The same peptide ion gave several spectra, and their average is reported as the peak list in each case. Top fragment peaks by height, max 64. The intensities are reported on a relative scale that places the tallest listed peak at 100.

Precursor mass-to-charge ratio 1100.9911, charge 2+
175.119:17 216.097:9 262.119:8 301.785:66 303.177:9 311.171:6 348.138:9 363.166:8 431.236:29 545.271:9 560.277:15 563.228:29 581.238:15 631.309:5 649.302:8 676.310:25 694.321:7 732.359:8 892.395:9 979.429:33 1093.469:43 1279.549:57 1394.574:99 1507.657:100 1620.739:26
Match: MSFNTIIDWNSC[Carbamidomethyl]TAEQQR
How sure: high, 99%
PTMs: carbamidomethylation on C12
Monoisotopic mass: 2199.9677 Da
Intensity explained: 86%
Bonds covered: 13 of 17
Protein: Histidinol dehydrogenase (hisD, P06988)
Protein positions: 1-18
Species: Escherichia coli
Residues the ladder does not order: M1-T5
What each peak is: {"175.12": "y_1+", "303.18": "y_2+", "431.24": "y_3+", "560.28": "y_4+", "631.31": "y_5+", "732.36": "y_6+", "892.40": "y_7+", "979.43": "y_8+", "1093.47": "y_9+", "1279.55": "y_10+", "1394.57": "y_11+", "1507.66": "y_12+", "1620.74": "y_13+", "581.24": "b_5+", "694.32": "b_6+", "348.14": "b_3-H2O+", "563.23": "b_5-H2O+", "676.31": "b_6-H2O+", "216.10": "int(NT)", "262.12": "int(FN)", "363.17": "int(FNT)"}

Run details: Taxonomy: Escherichia coli. The experiment used HCD for fragmentation.